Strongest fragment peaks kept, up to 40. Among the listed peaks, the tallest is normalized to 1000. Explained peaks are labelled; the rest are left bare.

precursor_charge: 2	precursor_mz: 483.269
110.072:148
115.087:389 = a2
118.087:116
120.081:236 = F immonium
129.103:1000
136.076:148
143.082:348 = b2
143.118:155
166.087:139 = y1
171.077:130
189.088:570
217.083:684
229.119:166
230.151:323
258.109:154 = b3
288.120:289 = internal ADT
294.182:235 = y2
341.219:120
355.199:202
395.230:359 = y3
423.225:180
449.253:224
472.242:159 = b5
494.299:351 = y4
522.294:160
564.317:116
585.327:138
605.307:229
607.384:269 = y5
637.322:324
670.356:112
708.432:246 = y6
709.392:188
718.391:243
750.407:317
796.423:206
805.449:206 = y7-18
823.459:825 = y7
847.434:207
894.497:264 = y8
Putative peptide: AADTLVTKF (firm, 99%)
Chemical formula: C44H72N10O14 | Matched intensity: 41% | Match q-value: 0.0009 | Neutral mass: 964.523 Da | Order not shown by the fragments: none

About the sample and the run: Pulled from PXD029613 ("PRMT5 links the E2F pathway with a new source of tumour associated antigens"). The sample under study is from Homo sapiens. HLA class I complexes immunoprecipitated with W6/32 antibody, eluted with acetic acid, peptides separated on ProSwift RP-1S into two pooled fractions (even/odd), label-free, Orbitrap Fusion Lumos. Experimental condition: strain: HCT116; material: colon cancer cells. The peptides were analyzed without enzymatic digestion. Note that the instrument was Orbitrap Fusion Lumos.